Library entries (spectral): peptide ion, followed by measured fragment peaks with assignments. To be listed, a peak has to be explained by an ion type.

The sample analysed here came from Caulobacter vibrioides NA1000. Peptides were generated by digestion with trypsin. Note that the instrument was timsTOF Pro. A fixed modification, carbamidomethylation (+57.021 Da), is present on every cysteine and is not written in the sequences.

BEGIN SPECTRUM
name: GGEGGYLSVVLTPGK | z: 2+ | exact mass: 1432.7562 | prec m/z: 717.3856
# m/z|I|assignment
301.185|0.858|y3
369.213|0.065|int LTPG
402.235|0.720|y4
457.288|0.073|y9++
493.201|0.364|a6
503.195|0.330|b6-H2O
515.319|0.144|y5
521.199|0.162|b6
614.382|0.570|y6
616.271|0.196|b7-H2O
660.355|0.069|y13++
713.461|0.182|y7
721.317|0.309|b8
792.390|0.135|a9
800.485|1.000|y8
802.369|0.099|b9-H2O
820.377|0.088|b9
901.442|0.154|b10-H2O
913.572|0.489|y9
919.454|0.177|b10
1076.641|0.135|y10
1133.659|0.082|y11
END SPECTRUM
How sure: 99%

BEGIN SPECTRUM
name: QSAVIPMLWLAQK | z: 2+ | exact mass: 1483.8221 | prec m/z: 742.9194
# m/z|I|assignment
199.070|0.013|b2-NH3
216.097|0.046|b2
229.099|0.012|int PM
257.159|0.012|y2-H2O
258.144|0.062|y2-NH3
269.124|0.068|b3-H2O
270.108|0.029|b3-NH3
287.133|0.144|b3
329.182|0.011|y3-NH3
346.208|0.041|y3
358.208|0.060|a4
368.192|0.127|b4-H2O
369.177|0.253|b4-NH3
371.209|0.011|int WLA
371.228|0.029|int SAVI
386.203|0.286|b4
459.292|0.080|y4
471.292|0.057|a5
481.276|0.162|b5-H2O
482.261|0.065|b5-NH3
499.265|0.028|int WLAQ
499.288|0.123|b5
528.265|0.059|int PMLW
596.337|0.013|b6
641.349|0.081|int PMLWL
645.373|0.085|y5
709.366|0.021|b7-H2O
712.386|0.063|int PMLWLA
758.452|0.064|y6
822.447|0.031|b8-H2O
889.500|0.040|y7
986.549|1.000|y8
1008.539|0.019|b9-H2O
1099.633|0.196|y9
1121.609|0.022|b10-H2O
1198.700|0.046|y10
1269.741|0.043|y11
1356.775|0.020|y12
1484.833|0.037|precursor
END SPECTRUM
How sure: 99%